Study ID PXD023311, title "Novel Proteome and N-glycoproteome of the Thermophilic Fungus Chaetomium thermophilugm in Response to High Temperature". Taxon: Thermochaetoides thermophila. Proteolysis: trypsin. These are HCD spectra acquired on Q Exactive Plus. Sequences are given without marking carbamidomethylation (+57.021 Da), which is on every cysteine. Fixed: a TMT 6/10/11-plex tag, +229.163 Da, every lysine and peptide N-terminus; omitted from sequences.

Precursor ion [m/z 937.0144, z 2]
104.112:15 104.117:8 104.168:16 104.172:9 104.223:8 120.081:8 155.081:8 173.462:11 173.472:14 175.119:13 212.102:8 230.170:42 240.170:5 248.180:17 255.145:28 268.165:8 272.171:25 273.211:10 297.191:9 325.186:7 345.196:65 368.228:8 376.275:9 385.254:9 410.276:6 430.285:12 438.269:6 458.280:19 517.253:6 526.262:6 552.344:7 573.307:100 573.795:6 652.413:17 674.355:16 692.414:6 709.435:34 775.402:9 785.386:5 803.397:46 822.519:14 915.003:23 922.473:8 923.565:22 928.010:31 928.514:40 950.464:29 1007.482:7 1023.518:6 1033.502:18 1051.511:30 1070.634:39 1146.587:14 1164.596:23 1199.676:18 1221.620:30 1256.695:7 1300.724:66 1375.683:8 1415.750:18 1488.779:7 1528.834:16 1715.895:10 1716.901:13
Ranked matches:
- DLDTEFTLGPGILPR - firm
PTMs: only the fixed ones; Molecular formula: C82[13C]4H138N19[15N]O26; Theoretical neutral mass: 1872.0196 Da; Error: -2.8 ppm; Cleavages seen: 13 of 14; Taxon: Chaetomium thermophilum; Residues the ladder does not order: P10-G11
Marked peaks: 120.081 immonium F | 155.081 internal GP | 175.119 y1 | 212.102 internal GPG | 230.170 whole tag | 255.145 y2-NH3 | 268.165 internal LGP | 272.171 y2 | 325.186 internal LGPG | 345.196 b1 | 368.228 y3-NH3 | 385.254 y3 | 430.285 a2 | 458.280 b2 | 573.307 b3 | 652.413 y6 | 674.355 b4 | 692.414 y7-NH3 | 709.435 y7 | 775.402 a5 | 785.386 b5-H2O | 803.397 b5 | 822.519 y8 | 922.473 a6 | 923.565 y9 | 928.010 precursor-H2O^2 | 928.514 precursor-H2O^2 iso1 | 950.464 b6 | 1023.518 a7 | 1033.502 b7-H2O | 1051.511 b7 | 1070.634 y10 | 1146.587 b8-H2O | 1164.596 b8 | 1199.676 y11 | 1221.620 b9 | 1300.724 y12 | 1375.683 b11 | 1415.750 y13 | 1488.779 b12 | 1528.834 y14